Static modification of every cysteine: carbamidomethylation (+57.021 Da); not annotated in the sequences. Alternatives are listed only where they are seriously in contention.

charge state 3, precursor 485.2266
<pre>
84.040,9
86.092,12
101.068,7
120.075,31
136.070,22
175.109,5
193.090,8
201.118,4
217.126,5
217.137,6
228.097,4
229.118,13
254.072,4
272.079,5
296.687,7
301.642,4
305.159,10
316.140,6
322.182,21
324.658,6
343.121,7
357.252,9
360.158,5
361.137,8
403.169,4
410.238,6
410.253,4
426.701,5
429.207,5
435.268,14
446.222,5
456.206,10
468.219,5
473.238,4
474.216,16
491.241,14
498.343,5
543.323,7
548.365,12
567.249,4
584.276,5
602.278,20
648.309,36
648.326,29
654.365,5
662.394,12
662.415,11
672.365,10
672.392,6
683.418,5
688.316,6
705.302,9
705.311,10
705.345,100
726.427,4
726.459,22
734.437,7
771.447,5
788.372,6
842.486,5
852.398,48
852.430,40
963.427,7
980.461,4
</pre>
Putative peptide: LDSSAQFGYYFR (near certain)
Mods: none
Monoisotopic mass: 1452.6674 Da
Precursor error: -6.5 ppm
From protein: DNA mismatch repair protein Msh2 (MSH2, P43246)
Organism: Homo sapiens
Identified fragments: y2 = 322.182, y4 = 648.309, y4^2 = 324.658, y5 = 705.345, y6 = 852.398, y6^2 = 426.701, y7 = 980.461, b2 = 229.118, b5 = 474.216, b6 = 602.278, y2-NH3 = 305.159, y3-NH3 = 468.219, y4-NH3^2 = 316.140, y5-NH3 = 688.316, y7-NH3 = 963.427, b5-H2O = 456.206, b6-H2O = 584.276, b8-H2O = 788.372, a2 = 201.118, a5 = 446.222

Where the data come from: The sample analysed here came from Homo sapiens. Sample conditions: strain: 414C2 induced pluripotent stem cell line; material: cells. Proteins were subjected to digestion with trypsin. Run on TripleTOF 5600.